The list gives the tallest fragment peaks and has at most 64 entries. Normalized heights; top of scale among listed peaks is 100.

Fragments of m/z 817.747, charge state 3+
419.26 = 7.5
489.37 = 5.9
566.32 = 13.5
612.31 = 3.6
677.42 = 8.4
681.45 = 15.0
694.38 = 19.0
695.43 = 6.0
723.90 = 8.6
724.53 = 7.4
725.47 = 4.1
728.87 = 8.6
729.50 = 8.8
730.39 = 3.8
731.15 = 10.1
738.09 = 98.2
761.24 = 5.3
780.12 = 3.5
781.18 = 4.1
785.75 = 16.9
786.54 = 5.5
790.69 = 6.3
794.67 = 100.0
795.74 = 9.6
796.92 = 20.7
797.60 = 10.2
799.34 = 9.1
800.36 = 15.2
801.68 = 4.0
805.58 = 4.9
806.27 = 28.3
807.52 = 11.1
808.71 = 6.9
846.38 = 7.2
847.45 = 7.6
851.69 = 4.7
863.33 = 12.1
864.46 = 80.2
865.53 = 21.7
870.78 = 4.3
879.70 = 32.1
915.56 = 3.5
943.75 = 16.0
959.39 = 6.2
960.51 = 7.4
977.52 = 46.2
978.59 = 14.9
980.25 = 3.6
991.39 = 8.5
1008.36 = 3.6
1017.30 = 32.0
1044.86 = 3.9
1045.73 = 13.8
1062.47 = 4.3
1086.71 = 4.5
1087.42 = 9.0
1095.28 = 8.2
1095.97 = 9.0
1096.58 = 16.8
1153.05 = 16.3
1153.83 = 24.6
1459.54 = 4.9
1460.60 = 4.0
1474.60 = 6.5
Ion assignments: 419.26 y4, 489.37 y9++, 566.32 y5, 677.42 y6-NH3, 681.45 b12++, 694.38 y6, 728.87 b13-H2O++, 731.15 y14++, 738.09 b13++, 794.67 b14++, 807.52 y7, 808.71 y7 iso1, 847.45 y8-NH3, 851.69 y16++, 863.33 b7, 864.46 y8, 865.53 y8 iso1, 879.70 b16++, 915.56 y17++, 943.75 b17++, 960.51 y9-NH3, 977.52 y9, 978.59 y9 iso1, 980.25 y18++, 991.39 b8, 1017.30 b18++, 1044.86 y19++, 1045.73 b19++, 1062.47 b9, 1095.28 y20++, 1095.97 b20++, 1153.05 b21++
Sequence: DFTEEQLKAGQNIIGLQM[Oxidation]GTNK - near certain, 99%
PTMs: oxidation on M18
Intensity explained: 70%
Measured neutral mass: 2450.219 Da
Stretches of unproven order: D1-F2, G10-N12

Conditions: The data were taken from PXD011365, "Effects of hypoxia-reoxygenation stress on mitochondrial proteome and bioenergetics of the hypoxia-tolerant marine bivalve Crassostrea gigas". Sample from Magallana gigas. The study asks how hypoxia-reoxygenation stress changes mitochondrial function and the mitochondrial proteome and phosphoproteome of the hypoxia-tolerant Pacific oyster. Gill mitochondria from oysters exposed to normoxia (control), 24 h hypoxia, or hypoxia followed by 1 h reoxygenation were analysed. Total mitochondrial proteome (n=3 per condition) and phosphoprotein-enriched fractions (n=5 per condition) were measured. Sample conditions: material: gill mitochondria. Enzyme used for proteolysis: trypsin. MS/MS fragmentation: CID. Fragment masses are of low resolution, good to about 0.5 m/z.